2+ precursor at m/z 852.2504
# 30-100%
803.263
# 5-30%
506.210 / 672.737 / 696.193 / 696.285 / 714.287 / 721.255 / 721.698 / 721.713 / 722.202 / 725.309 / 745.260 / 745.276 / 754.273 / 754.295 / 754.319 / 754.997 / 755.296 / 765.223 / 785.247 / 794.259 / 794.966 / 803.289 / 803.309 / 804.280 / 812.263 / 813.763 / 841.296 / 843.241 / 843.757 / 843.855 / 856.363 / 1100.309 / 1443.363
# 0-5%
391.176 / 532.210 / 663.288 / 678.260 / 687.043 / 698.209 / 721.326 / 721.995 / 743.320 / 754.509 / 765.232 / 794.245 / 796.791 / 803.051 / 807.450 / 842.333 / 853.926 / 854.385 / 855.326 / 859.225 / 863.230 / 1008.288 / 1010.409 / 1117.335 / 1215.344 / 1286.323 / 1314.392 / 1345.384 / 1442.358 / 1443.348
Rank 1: FDHES(+79.97)S(+79.97)PGT(+79.97)DEDK - 60%
Neutral mass: 1702.486 Da
Assigned peaks: 391.18 y3; 506.21 y4; 841.30 y7; 1008.29 y8; 696.19 b5; 1442.36 b11; 743.32 y7-H3PO4; 1286.32 y10-H2O; 765.22 b6-H3PO4; 1100.31 b9-H3PO4; 1215.34 b10-H3PO4; 803.26 precursor-H3PO4++; 843.24 precursor-H2O++

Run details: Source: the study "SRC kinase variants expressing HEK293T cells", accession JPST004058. Species of origin: Homo sapiens. The enzyme used for digestion was trypsin.